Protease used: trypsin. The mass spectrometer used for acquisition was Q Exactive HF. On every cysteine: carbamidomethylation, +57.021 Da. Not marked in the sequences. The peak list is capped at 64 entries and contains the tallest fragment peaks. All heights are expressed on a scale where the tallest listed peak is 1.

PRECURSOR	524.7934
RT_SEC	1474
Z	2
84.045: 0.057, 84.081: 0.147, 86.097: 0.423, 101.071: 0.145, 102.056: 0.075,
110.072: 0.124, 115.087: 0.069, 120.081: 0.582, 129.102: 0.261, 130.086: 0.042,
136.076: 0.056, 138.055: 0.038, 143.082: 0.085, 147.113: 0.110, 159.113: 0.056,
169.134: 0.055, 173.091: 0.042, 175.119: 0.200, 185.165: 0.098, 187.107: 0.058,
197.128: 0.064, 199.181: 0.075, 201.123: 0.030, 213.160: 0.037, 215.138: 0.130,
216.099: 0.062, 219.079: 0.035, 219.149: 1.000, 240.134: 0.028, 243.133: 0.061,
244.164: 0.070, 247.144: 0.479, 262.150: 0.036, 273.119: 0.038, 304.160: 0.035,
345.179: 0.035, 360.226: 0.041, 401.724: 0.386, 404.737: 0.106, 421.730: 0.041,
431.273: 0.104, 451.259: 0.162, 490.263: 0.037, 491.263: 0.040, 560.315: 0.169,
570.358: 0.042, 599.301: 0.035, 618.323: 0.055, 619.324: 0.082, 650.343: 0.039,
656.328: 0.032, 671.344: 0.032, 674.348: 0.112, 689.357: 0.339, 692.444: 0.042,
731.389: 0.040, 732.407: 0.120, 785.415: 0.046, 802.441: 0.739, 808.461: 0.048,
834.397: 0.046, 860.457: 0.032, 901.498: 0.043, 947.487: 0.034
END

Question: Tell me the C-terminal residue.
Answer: That is lysine (K).

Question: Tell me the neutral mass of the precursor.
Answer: 1047.572 Da, from (m/z − 1.00728) × 2.

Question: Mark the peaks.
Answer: 147.113 = y1+ +K, 431.273 = y3+ +QR, 560.315 = y4+ +E, 689.357 = y5+ +E, 345.179 = y5++, 802.441 = y6+ +L, 401.724 = y6++, 451.259 = y7++ +V, 247.144 = b2+ +FV, 360.226 = b3+ +L, 129.102 = y1-H2O+, 130.086 = y1-NH3+, 671.344 = y5-H2O+, 785.415 = y6-NH3+, 219.149 = a2+, 185.165 = int. VL-CO, 213.160 = int. VL, 215.138 = int. LE-CO, 243.133 = int. LE, 84.045 = immonium E-H2O, 84.081 = immonium K-NH3, 86.097 = immonium L/I, 101.071 = immonium Q, 102.056 = immonium E, 120.081 = immonium F

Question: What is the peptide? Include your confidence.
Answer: {"FVLEEQRK": "secure, 99%"}

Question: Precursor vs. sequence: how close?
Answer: The error is +0.9 ppm, given a calculated m/z of 524.7929.

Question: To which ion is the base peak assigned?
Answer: At m/z 219.149 the ion is a2+, which denotes the first 2 residues (FV), charge 1+, minus CO.

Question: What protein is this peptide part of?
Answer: Fructose-1,6-bisphosphatase isozyme 2 (100114529, A0A7M7IPB6), residues 18 to 25.